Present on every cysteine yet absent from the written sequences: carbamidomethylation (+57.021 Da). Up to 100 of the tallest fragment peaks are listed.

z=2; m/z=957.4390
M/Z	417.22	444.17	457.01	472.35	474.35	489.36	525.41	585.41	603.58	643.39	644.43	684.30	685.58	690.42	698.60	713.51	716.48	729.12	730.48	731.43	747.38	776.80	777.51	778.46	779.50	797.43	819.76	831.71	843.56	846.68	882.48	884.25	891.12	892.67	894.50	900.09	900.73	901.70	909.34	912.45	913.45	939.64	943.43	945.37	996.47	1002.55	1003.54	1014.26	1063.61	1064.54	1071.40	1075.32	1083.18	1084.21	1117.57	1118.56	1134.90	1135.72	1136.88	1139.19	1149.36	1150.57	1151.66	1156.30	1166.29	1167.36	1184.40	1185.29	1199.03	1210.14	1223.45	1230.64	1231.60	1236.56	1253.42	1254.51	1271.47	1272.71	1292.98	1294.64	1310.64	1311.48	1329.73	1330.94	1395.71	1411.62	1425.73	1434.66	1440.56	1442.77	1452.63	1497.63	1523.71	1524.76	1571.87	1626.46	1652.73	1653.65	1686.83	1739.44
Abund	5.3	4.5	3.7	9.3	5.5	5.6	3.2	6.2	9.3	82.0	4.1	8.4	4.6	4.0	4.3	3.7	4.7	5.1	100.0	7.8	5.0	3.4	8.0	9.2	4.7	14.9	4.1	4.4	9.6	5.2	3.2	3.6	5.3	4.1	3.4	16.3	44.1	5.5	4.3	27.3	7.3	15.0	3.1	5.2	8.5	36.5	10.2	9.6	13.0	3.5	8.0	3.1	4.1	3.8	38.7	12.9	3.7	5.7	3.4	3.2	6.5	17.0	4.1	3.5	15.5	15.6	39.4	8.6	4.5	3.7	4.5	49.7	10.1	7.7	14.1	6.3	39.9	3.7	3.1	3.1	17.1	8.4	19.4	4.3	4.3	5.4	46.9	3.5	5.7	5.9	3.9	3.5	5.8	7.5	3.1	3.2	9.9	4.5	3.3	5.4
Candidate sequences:
  GFANVDCSYGLSPEELR - near certain
Formula: C82H124N22O29S; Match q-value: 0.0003; Observed mass: 1912.863 Da; Residues the ladder does not order: G1-N4, P13-E14, E15-R17
What each peak is: 417.22 is y3 | 472.35 is b5-NH3 | 489.36 is b5 | 643.39 is y5 | 644.43 is y5 13C | 730.48 is y6 | 731.43 is y6 13C | 747.38 is b7-NH3 | 843.56 is y7 | 882.48 is y8-H2O | 900.73 is y8 | 901.70 is y8 13C | 996.47 is b9-H2O | 1014.26 is b9 | 1063.61 is y9 | 1064.54 is y9 13C | 1071.40 is b10 | 1150.57 is y10 | 1151.66 is y10 13C | 1167.36 is b11-NH3 | 1184.40 is b11 | 1185.29 is b11 13C | 1253.42 is b12-H2O | 1271.47 is b12 | 1310.64 is y11 | 1311.48 is y11 13C | 1425.73 is y12 | 1497.63 is b14 | 1524.76 is y13

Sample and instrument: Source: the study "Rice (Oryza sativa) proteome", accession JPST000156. This one is from Oryza sativa. Recorded for this sample: material: undifferentiated cultured cells; extract: tryptic digest. Proteins were cut into peptides with trypsin. Measured on LTQ Orbitrap. Fragment m/z values are accurate only to about 0.5.